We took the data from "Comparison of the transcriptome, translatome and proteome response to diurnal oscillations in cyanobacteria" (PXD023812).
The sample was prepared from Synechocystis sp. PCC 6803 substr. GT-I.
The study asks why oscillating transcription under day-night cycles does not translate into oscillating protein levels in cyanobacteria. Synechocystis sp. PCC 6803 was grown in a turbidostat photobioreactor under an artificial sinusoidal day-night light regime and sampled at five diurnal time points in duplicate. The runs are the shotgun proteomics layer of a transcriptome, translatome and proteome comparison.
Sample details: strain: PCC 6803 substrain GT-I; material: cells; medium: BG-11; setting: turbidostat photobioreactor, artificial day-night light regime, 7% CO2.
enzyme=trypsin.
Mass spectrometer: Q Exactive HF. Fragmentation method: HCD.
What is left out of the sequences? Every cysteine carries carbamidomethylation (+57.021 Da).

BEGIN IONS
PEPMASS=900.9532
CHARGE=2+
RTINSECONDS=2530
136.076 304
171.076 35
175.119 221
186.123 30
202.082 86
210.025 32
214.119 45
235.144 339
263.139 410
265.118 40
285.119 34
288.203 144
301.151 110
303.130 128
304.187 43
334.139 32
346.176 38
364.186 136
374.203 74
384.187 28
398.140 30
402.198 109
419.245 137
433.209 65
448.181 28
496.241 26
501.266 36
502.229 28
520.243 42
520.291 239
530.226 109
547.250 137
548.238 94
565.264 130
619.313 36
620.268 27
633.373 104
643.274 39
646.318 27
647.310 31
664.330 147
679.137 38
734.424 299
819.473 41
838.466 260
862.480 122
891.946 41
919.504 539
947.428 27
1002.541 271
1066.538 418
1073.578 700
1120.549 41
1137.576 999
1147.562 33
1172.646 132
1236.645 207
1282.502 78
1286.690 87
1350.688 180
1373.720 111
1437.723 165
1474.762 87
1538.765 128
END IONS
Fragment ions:
175.119 → y1 +R
288.203 → y2 +L
419.245 → y3 +M
520.291 → y4 +T
633.373 → y5 +L
734.424 → y6 +T
862.480 → y7 +Q
919.504 → y8 +G
1066.538 → y9 +M(+15.99)
1137.576 → y10 +A
1236.645 → y11 +V
1350.688 → y12 +N
1437.723 → y13 +S
1538.765 → y14 +T
263.139 → b2 +VY
364.186 → b3 +T
565.264 → b5 +SN
664.330 → b6 +V
1002.541 → y9-64
1073.578 → y10-64
1120.549 → y10-17
1172.646 → y11-64
1286.690 → y12-64
1373.720 → y13-64
1474.762 → y14-64
346.176 → b3-18
433.209 → b4-18
547.250 → b5-18
548.238 → b5-17
646.318 → b6-18
647.310 → b6-17
235.144 → a2
891.946 → parent-18(2+)
186.123 → internal NV-28
202.082 → internal SN
214.119 → internal NV
265.118 → internal YT
285.119 → internal TSN-18
301.151 → internal SNV
303.130 → internal TSN
402.198 → internal TSNV
136.076 → immonium Y
Interpretation: VYTSNVAM(+15.99)GQTLTMLR
Match probability: 99%
Calculated mass: 1799.8910 Da | Mass error: +0.5 ppm | Intensity explained: 87% | Bond coverage: 14 of 15 | Protein: Slr1617 protein (slr1617, P72895) | Taxon: Synechocystis sp. | Order not shown by the fragments: V1-Y2